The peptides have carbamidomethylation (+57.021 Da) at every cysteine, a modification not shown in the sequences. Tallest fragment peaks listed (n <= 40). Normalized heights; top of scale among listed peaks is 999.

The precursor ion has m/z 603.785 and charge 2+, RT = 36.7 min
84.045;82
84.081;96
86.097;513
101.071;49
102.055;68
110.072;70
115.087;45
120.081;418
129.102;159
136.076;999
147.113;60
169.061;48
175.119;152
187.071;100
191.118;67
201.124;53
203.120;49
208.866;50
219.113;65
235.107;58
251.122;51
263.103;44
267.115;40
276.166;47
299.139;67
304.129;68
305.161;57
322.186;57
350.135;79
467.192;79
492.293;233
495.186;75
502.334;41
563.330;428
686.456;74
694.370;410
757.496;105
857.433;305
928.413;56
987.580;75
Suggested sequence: EGYYMAGIFR
How sure: confident
Close rivals: none close
Calculated mass: 1205.5539 Da
Intensity explained: 72%
Bonds covered: 7 of 9
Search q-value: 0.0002
Residues whose order the peaks leave open: E1-G2, G7-I8
Marked peaks: y1 +R 175.12, y2 +F 322.19, y4 +GI 492.29, y5 +A 563.33, y6 +M 694.37, y7 +Y 857.43, b2 +EG 187.07, b3 +Y 350.14, y2-NH3 305.16, b2-H2O 169.06, b4-H2O 495.19, a1 102.06, immonium E-H2O 84.05, immonium L/I 86.10, immonium F 120.08, immonium Y 136.08
Probable co-eluting peptide: FATEAAITILR, 2+, precursor 603.35. Ions: b2 219.11, y4 502.33, y6 686.46, y7 757.50, y9 987.58

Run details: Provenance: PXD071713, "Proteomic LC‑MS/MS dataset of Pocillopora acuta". This sample is of Pocillopora acuta origin. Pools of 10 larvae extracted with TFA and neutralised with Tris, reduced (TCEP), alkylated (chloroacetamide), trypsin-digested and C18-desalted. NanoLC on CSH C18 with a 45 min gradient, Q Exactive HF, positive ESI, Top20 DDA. Sample details: material: whole larvae (pool of 10); time: stage 4 settler. Proteins were digested with trypsin. Fragmentation: HCD; instrument: Q Exactive HF.